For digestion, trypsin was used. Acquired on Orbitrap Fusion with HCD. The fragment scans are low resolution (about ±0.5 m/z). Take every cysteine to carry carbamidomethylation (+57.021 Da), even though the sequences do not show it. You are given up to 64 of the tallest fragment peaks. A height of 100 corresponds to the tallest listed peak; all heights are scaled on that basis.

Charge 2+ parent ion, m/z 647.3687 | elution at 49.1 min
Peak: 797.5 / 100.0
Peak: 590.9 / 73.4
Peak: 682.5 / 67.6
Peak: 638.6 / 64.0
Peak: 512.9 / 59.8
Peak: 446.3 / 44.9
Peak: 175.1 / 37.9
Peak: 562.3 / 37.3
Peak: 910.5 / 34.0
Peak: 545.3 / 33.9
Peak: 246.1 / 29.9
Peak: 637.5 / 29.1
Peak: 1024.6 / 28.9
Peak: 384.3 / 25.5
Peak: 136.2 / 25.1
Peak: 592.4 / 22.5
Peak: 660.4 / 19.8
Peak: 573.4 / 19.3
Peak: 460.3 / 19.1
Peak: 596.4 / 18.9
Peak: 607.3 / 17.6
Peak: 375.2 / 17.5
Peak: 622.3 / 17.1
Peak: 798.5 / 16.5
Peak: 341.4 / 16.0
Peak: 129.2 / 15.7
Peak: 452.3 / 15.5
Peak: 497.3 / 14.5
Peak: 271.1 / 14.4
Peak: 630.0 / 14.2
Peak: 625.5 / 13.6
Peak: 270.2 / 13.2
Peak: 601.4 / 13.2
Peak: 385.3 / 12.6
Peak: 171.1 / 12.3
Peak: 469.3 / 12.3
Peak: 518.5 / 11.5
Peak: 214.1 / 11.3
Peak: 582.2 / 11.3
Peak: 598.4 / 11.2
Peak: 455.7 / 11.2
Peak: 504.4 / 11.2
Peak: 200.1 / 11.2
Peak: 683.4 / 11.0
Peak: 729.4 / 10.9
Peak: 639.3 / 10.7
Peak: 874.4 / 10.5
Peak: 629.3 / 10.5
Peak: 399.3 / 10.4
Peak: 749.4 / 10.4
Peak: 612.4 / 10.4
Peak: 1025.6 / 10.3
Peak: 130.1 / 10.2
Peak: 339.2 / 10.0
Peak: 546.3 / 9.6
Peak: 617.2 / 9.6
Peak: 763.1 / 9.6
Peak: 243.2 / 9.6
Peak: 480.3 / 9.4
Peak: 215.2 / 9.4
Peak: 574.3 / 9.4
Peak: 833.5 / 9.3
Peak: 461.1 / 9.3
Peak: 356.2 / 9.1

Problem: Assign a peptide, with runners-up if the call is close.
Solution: {"LGVNIDHVATVR": "confident"}

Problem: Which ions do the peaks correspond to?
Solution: 797.5: y7, 590.9: y11++, 682.5: y6, 638.6: parent-H2O++, 512.9: y9++, 446.3: y4, 175.1: y1, 562.3: y10++, 910.5: y8, 545.3: y5, 1024.6: y9, 384.3: b4, 375.2: y3, 798.5: y7 iso1, 497.3: b5, 270.2: b3, 171.1: b2, 469.3: a5, 455.7: y8++, 683.4: y6 iso1, 399.3: y7++, 749.4: b7, 612.4: b6, 1025.6: y9 iso1, 546.3: y5 iso1, 480.3: b5-NH3, 356.2: a4

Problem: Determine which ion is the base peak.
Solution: m/z: 797.5 | Ion: y7 | Description: the last 7 residues (DHVATVR), charge 1+